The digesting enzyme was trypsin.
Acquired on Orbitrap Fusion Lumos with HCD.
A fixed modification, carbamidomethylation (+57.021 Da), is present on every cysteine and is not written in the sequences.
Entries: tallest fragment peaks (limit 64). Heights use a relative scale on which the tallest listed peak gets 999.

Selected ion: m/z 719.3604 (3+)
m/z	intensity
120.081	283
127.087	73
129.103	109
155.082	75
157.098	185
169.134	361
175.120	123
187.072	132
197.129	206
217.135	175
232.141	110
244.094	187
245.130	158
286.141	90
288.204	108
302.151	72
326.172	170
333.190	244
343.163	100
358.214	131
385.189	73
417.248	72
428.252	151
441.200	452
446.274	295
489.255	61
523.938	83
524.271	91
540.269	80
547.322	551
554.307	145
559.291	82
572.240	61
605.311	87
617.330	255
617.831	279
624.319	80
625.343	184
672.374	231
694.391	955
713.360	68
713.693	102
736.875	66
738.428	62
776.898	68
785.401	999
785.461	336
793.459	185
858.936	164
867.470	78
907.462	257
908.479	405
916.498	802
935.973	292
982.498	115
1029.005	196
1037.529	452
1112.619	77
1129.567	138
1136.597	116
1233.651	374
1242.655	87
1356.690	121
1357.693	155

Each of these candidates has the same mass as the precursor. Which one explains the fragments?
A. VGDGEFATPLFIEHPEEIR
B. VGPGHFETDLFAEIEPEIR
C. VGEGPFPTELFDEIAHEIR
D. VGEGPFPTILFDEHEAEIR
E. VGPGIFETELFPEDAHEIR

Candidate C: VGEGPFPTELFDEIAHEIR.

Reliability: 0.99
Peak labels: {"120.081": "imm F", "129.103": "a2+", "157.098": "b2+", "175.120": "y1+", "244.094": "internal GEG", "286.141": "b3+", "288.204": "y2+", "302.151": "internal GPF", "343.163": "b4+", "417.248": "y3+", "554.307": "y4+", "624.319": "y16+++", "625.343": "y5+", "713.360": "prec-H2O+++", "713.693": "prec-NH3+++", "736.875": "y12++", "738.428": "y6+", "785.401": "y13++", "858.936": "y14++", "867.470": "y7+", "907.462": "y15++", "935.973": "y16++", "982.498": "y8+", "1029.005": "y18++", "1129.567": "y9+", "1242.655": "y10+"}